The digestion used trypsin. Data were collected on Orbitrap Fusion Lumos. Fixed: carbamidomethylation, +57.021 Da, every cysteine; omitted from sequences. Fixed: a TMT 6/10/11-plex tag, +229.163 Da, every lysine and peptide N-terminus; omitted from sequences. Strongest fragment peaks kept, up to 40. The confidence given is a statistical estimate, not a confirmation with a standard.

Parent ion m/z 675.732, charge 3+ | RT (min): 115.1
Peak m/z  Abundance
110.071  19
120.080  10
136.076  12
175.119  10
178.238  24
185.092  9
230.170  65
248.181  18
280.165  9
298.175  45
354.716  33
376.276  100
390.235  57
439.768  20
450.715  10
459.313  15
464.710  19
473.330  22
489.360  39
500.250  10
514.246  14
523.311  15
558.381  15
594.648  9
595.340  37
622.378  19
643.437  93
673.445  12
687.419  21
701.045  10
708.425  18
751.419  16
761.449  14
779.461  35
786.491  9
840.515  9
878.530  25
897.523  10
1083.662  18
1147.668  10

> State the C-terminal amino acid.
That is lysine (K).

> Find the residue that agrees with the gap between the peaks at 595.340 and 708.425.
It works out to 113.085, which fits leucine or isoleucine (L/I) (residue mass 113.084).

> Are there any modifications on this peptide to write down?
The answer is yes: oxidation on M13.

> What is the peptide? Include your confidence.
EVHLAVPSLVEVM(ox)K, 99%

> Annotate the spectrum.
H immonium = 110.071; PS internal = 185.092; cleaved tag = 230.170; b3^2 = 298.175; b4^2 = 354.716; y1 = 376.276; b5^2 = 390.235; b6^2 = 439.768; y2-64 = 459.313; y2 = 523.311; y3-64 = 558.381; b3 = 595.340; y3 = 622.378; b4 = 708.425; y4 = 751.419; b5-18 = 761.449; b5 = 779.461; y5-64 = 786.491; b6 = 878.530; y8-64 = 1083.662; y8 = 1147.668

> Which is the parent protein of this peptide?
Ig-like domain-containing protein (BCAM, A0ABI7Y6U1), residues 25 to 38.

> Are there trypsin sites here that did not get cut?
Zero missed sites.